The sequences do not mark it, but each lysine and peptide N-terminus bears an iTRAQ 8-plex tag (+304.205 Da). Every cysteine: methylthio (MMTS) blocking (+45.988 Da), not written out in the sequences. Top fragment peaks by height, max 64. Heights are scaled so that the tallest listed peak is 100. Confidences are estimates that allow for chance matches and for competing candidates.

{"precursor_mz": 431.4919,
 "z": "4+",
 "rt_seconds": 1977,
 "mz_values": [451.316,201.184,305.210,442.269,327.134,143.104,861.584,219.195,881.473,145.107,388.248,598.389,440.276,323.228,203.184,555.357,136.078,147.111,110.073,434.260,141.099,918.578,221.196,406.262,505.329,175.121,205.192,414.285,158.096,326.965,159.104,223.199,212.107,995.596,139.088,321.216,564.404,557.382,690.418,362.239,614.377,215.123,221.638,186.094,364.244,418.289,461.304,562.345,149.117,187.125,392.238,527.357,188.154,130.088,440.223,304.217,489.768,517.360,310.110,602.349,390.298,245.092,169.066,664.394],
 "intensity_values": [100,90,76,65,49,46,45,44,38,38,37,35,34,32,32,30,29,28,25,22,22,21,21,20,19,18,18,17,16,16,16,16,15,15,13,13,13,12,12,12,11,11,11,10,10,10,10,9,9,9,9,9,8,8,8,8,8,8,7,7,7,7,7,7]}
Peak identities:
451.316 y1 +K
598.389 y2 +F
442.269 b1 +H
221.638 b1²⁺
555.357 b2 +L
881.473 b5 +PND
489.768 b6²⁺ +P
527.357 a2
110.073 imm H
305.210 intact tag
Peptide call: HLPNDPM(+15.99)FK [0.99]
Modified residues: oxidation on M7
Molecular formula: C64[13C]14H123N19[15N]2O20S
Precursor error: +0.0 ppm
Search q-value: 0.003
Species: Homo sapiens
Measured neutral mass: 1721.938 Da
Order not shown by the fragments: P3-D5

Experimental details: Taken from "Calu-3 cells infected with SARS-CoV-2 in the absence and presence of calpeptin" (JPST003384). Sample origin: Homo sapiens. The proteins underwent trypsin digestion. Which instrument? TripleTOF 5600.